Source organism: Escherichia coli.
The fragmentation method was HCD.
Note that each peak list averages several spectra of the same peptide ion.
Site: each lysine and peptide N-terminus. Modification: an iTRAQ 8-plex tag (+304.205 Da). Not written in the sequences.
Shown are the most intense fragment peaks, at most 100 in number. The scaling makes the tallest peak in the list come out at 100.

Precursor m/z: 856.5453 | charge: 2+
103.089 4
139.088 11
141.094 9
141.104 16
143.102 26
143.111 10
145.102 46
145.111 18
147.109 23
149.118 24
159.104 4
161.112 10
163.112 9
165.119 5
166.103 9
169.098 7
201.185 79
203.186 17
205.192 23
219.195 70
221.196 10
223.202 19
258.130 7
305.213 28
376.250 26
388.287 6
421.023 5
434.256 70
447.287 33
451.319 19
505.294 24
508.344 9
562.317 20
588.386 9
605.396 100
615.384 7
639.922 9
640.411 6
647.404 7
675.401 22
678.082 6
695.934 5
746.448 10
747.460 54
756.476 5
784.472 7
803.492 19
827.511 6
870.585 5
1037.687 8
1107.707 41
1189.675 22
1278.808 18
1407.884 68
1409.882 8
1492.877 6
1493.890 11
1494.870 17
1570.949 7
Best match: EAGLKPGK
Estimated probability: 99%
Molecular formula: C56[13C]21H134N19[15N]3O20; Intensity explained: 30%; Order not shown by the fragments: none
What each peak is: 451.319 is y(1), 508.344 is y(2), 605.396 is y(3), 1037.687 is y(4), 639.922 is y(7)²⁺, 434.256 is b(1), 505.294 is b(2), 562.317 is b(3), 675.401 is b(4), 1107.707 is b(5), 647.404 is a(4), 305.213 is cleaved tag